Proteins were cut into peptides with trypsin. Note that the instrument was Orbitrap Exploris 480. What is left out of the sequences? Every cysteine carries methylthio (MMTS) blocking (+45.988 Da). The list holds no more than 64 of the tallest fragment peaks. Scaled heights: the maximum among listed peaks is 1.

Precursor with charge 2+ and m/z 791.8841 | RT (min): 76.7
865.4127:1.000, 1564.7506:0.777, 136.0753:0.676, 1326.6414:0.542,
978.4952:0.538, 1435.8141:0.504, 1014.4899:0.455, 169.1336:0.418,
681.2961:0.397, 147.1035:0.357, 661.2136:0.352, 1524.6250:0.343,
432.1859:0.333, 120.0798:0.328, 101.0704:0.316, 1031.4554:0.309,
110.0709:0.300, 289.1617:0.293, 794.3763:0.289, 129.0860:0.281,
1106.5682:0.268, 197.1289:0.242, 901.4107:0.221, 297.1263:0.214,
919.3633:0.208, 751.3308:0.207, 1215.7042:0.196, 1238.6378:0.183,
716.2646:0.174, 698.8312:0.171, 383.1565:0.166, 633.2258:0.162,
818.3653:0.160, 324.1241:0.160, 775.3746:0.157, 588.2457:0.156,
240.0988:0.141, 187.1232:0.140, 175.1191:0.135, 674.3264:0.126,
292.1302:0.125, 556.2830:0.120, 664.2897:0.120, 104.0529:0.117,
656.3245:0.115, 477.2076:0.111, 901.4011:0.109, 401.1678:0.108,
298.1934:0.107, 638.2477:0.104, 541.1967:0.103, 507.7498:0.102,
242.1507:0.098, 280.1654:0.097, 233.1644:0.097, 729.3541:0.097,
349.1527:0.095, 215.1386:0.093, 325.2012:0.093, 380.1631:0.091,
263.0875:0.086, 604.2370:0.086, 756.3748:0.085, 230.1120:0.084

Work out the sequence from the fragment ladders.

With a charge of 2+, the precursor at m/z 791.8841 amounts to 1581.754 Da as a neutral molecule.

y ions in order from the C-terminus, measured from water plus a proton (19.018):
y1 175.1191: +156.1013 = R
y2 289.1617: +114.0426 = N
y? 681.2961: +392.1344 = unidentified residues
y? 794.3763: +113.0802 = L/I
y? 865.4127: +71.0364 = A
y? 978.4952: +113.0825 = L/I
y? 1106.5682: +128.0730 = Q
y? 1326.6414: +220.0732 = a gap, perhaps G + Y
What remains between the final y ion and the whole peptide (MH+)? 256.12 = tentatively Q + Q

From these steps alone: <256.12><220.0732>QLAL<392.1344>NR. Read L as L or I.

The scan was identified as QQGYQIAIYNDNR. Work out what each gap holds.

256.12: QQ, 256.117 by calculation
220.0732: GY, 220.085 by calculation
392.1344: YND, 392.133 by calculation
Whole peptide: calculated 1581.754 Da, measured 1581.754.

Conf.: 99%
Identified fragments:
a1	101.0704
imm Y	136.0753
y1	175.1191
b2-17	240.0988
y2	289.1617
internal-QGY	349.1527
b4	477.2076
b5-17	588.2457
y5	681.2961
y6	794.3763
y7	865.4127
y8	978.4952
y9	1106.5682
y11	1326.6414